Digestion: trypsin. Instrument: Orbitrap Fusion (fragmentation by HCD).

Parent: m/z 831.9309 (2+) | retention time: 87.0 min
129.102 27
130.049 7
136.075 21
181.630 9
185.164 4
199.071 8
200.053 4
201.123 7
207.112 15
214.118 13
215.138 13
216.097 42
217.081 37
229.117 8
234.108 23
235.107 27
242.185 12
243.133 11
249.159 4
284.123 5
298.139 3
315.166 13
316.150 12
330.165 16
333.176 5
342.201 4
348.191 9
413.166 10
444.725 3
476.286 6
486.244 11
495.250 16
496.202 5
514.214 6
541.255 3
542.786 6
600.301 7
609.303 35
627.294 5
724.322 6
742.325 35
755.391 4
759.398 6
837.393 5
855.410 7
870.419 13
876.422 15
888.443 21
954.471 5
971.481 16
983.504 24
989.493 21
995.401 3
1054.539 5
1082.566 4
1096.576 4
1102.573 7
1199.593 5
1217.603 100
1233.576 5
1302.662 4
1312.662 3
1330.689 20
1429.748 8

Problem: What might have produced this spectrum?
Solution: {"YALKPDAETLDIVNT": "high, 99%"}

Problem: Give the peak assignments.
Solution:
1217.60 → b11
216.10 → y2-H2O
217.08 → y2-NH3
609.30 → b11^2
235.11 → b2
234.11 → y2
136.08 → immonium Y
989.49 → b9
888.44 → b8
1330.69 → b12
495.25 → b9^2
971.48 → b9-H2O
330.17 → TLD internal
207.11 → a2
315.17 → y3-H2O
215.14 → TL internal
214.12 → VN internal
242.19 → LK internal
316.15 → y3-NH3
486.24 → b9-H2O^2
413.17 → PDAE internal
348.19 → b3
229.12 → LD internal
1429.75 → b13
201.12 → LD-CO internal
1102.57 → b10
600.30 → b11-H2O^2
514.21 → PDAET internal
759.40 → b7
542.79 → b10-H2O^2
476.29 → b4
333.18 → y3
284.12 → PDA internal
627.29 → PDAETL internal
1199.59 → b11-H2O
342.20 → LDI internal
1312.66 → b12-H2O
444.73 → b8^2